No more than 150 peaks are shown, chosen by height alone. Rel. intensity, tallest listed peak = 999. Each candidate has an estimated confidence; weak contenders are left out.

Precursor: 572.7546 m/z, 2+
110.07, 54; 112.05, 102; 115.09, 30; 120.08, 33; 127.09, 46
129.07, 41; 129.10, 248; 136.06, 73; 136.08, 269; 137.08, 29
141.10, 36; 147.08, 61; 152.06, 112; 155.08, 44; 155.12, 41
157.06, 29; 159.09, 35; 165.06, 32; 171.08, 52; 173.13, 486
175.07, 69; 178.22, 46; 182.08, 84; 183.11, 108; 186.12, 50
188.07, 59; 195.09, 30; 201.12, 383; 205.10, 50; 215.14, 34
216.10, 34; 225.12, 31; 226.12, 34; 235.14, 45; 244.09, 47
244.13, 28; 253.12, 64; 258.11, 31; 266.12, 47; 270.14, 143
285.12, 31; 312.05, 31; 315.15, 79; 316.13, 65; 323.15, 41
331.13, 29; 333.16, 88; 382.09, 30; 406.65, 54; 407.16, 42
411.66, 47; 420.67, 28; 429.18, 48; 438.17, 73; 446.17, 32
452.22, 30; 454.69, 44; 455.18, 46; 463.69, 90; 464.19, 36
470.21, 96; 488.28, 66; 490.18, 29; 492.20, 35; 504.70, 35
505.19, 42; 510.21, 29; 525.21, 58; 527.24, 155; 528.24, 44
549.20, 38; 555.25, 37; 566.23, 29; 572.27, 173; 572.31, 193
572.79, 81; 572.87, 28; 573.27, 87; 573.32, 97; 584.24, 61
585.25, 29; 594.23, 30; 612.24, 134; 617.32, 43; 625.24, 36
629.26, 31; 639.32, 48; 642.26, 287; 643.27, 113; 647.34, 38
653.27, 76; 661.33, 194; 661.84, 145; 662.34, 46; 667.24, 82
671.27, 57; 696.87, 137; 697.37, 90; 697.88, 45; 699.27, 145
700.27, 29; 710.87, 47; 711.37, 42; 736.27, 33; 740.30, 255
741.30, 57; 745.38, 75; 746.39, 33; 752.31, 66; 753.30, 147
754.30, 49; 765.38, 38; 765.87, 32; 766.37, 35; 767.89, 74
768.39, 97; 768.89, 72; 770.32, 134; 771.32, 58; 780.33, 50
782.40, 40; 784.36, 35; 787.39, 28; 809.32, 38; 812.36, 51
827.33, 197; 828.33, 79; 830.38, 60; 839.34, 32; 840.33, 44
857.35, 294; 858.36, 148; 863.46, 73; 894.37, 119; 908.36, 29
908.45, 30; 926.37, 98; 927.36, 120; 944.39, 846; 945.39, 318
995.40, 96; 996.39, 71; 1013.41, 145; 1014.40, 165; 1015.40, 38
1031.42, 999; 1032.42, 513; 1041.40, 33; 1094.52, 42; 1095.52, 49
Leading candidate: ISSSQDGHQW
How sure: 99%
Mods: none
Formula: C48H69N15O18
Error: +0.1 ppm
Share of listed intensity explained: 53%
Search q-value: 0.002
Species: Homo sapiens
Precursor neutral mass: 1143.495 Da
Order not fixed by the main ion series: none
Peak annotations: H immonium 110.07; internal SS-CO 147.08; internal SS-H2O 157.06; W immonium 159.09; a2 173.13; internal SS 175.07; b2-H2O 183.11; internal GH 195.09; b2 201.12; y1 205.10; internal SQ 216.10; internal QD 244.09; internal HQ 266.12; b3-H2O 270.14; y2-H2O 315.15; y2-NH3 316.13; internal GHQ 323.15; internal SQD 331.13; y2 333.16; y7-NH3^2 420.67; y7^2 429.18; internal QDGH 438.17; y8-H2O^2 463.69; y8-H2O^2+i 464.19; y3 470.21; y4-NH3 510.21; y4 527.24; y4+i 528.24; y5-NH3 625.24; y5 642.26; y5+i 643.27; y6-H2O 752.31; y6-NH3 753.30; y6-NH3+i 754.30; y6 770.32; y6+i 771.32; a8 784.36; b8 812.36; y7-H2O 839.34; y7-NH3 840.33; y7 857.35; y7+i 858.36; y8-H2O 926.37; y8-NH3 927.36; y8 944.39; y8+i 945.39; y9-H2O 1013.41; y9-NH3 1014.40; y9-NH3+i 1015.40; y9 1031.42; y9+i 1032.42

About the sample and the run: Sample: Homo sapiens. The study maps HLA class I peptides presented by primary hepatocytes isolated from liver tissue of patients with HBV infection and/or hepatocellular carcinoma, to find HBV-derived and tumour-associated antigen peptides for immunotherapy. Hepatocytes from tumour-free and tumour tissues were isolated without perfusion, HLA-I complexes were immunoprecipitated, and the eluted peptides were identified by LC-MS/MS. Sample conditions: extract: HLA-I bound peptides (immunoprecipitation). Was there a digestion step? No, the peptides were measured without protease treatment. The measurements used Orbitrap Fusion Lumos as the mass spectrometer and HCD for fragmentation.